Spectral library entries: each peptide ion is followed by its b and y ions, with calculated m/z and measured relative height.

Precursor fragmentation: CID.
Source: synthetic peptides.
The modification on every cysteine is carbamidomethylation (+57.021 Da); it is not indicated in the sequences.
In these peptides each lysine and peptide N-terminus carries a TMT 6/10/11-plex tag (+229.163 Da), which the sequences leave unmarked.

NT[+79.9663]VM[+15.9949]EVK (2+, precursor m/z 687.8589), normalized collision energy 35
344.213|9% <b1>
376.276|34% <y1>
475.344|30% <y2>
525.227|36% <b2>
604.387|15% <y3>
624.296|11% <b3>
751.422|41% <y4>
771.331|7% <b4>
850.491|100% <y5>
900.374|13% <b5>
999.442|17% <b6>
1031.505|2% <y6>

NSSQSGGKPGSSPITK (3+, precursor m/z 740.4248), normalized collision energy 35
344.213|9% <b1>
376.276|14% <y1>
431.245|6% <b2>
459.777|1% <y7(2+)>
477.323|19% <y2>
508.303|4% <y8(2+)>
518.277|6% <b3>
590.407|6% <y3>
602.838|100% <b8(2+)>
646.336|12% <b4>
651.364|6% <b9(2+)>
679.875|12% <b10(2+)>
687.460|60% <y4>
715.443|11% <y10(2+)>
723.391|31% <b11(2+)>
733.368|3% <b5>
743.953|5% <y11(2+)>
766.907|31% <b12(2+)>
774.492|16% <y5>
787.469|18% <y12(2+)>
790.389|5% <b6>
815.433|3% <b13(2+)>
847.411|6% <b7>
851.499|9% <y13(2+)>
861.524|11% <y6>
871.976|15% <b14(2+)>
895.015|14% <y14(2+)>
918.546|6% <y7>
922.499|10% <b15(2+)>
938.531|21% <y15(2+)>
1015.599|70% <y8>
1204.669|11% <b8>
1532.807|1% <b12>

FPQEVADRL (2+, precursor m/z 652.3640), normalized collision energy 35
288.203|36% <y2>
377.239|55% <b1>
403.230|2% <y3>
464.248|3% <y8(2+)>
474.267|5% <y4>
573.336|32% <y5>
586.817|42% <b8(2+)>
602.350|6% <b3>
702.378|3% <y6>
731.393|30% <b4>
830.437|17% <y7>
901.498|10% <b6>
927.489|100% <y8>
1016.525|53% <b7>

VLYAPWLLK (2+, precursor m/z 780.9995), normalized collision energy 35
329.239|20% <b1>
376.276|15% <y1>
442.323|26% <b2>
443.292|3% <y5(2+)>
489.360|15% <y2>
602.444|10% <y3>
605.386|47% <b3>
676.423|75% <b4>
773.476|1% <b5>
788.523|3% <y4>
885.576|100% <y5>
956.613|36% <y6>
959.555|6% <b6>
1072.639|11% <b7>
1119.676|33% <y7>
1185.723|12% <b8>
1232.760|31% <y8>

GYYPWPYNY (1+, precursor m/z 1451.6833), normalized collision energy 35
450.255|13% <b2>
556.240|21% <y4>
613.318|64% <b3>
710.371|10% <b4>
742.320|4% <y5>
839.372|32% <y6>
896.450|100% <b5>
993.503|2% <b6>
1002.436|17% <y7>
1156.567|25% <b7>
1165.499|1% <y8>
1270.609|44% <b8>

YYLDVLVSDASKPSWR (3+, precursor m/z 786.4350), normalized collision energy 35
361.198|2% <y2>
393.234|14% <b1>
448.230|2% <y3>
451.774|2% <y5(2+)>
495.290|4% <y6(2+)>
530.809|100% <y7(2+)>
545.283|32% <y4>
556.297|19% <b2>
588.322|7% <y8(2+)>
631.838|9% <y9(2+)>
669.381|13% <b3>
681.372|14% <y10(2+)>
737.914|7% <y11(2+)>
844.962|11% <y13(2+)>
883.476|28% <b5>
901.504|12% <y14(2+)>
902.541|8% <y5>
907.011|41% <b12(2+)>
955.537|3% <b13(2+)>
983.036|22% <y15(2+)>
989.573|10% <y6>
996.560|23% <b6>
999.053|5% <b14(2+)>
1060.610|8% <y7>
1092.093|10% <b15(2+)>
1095.629|10% <b7>
1175.637|4% <y8>
1182.661|2% <b8>
1262.669|13% <y9>
1297.688|29% <b9>
1361.737|6% <y10>
1368.725|2% <b10>
1455.757|1% <b11>
1474.822|2% <y11>

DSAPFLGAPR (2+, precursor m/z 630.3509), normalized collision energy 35
272.172|12% <y2>
330.695|1% <y6(2+)>
343.209|6% <y3>
345.197|60% <b1>
400.230|14% <y4>
414.740|8% <y8(2+)>
432.229|31% <b2>
458.256|2% <y9(2+)>
503.266|56% <b3>
513.314|13% <y5>
600.319|8% <b4>
660.383|5% <y6>
747.387|45% <b5>
757.436|88% <y7>
828.473|27% <y8>
860.472|25% <b6>
915.505|100% <y9>
917.493|42% <b7>
988.530|83% <b8>
1085.583|8% <b9>